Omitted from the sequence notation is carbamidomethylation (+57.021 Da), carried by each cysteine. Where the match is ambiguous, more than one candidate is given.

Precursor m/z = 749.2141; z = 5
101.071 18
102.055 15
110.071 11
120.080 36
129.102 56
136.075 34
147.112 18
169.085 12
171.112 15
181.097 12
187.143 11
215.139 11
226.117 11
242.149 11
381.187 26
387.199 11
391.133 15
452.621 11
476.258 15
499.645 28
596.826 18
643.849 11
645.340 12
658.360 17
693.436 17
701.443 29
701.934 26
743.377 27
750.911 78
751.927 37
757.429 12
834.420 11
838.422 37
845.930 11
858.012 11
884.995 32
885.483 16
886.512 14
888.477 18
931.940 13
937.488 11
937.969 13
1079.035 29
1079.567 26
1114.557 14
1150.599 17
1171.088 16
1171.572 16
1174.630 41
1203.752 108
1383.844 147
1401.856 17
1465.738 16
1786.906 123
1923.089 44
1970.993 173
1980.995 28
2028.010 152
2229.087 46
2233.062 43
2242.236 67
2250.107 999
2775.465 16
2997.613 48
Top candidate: RKPVLPALTINPTIAEGPSPTSEGASEANLVDLQKK
Certainty: 0.90
Other possibilities: none
Mods: none
Formula: C164H277N45O54
Bond coverage: 10 of 35
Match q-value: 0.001
Precursor neutral mass: 3741.034 Da
Order not fixed by the main ion series: R1-N11, P12-T13, P20-G24, A25-K35
Interpreted peaks:
m/z 101.07: imm. Q
m/z 102.06: imm. E
m/z 129.10: y1-H2O
m/z 147.11: y1
m/z 658.36: y12++
m/z 701.44: b13++
m/z 743.38: y22+++
m/z 858.01: b16++
m/z 886.51: b17++
m/z 937.49: y18++
m/z 1079.04: y21++
m/z 1114.56: y22++
m/z 1171.09: y23++
m/z 1203.75: b11
m/z 1383.84: b13-H2O
m/z 1401.86: b13
m/z 1786.91: y17
m/z 1970.99: y19
m/z 2028.01: y20

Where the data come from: The study covers Homo sapiens and Mus musculus. The sample: method: HCD, Orbitrap MS/MS peak list (MaxQuant). Enzymatic digestion was performed using trypsin. Fragments with a clear isotope pattern were recalculated as singly charged ions.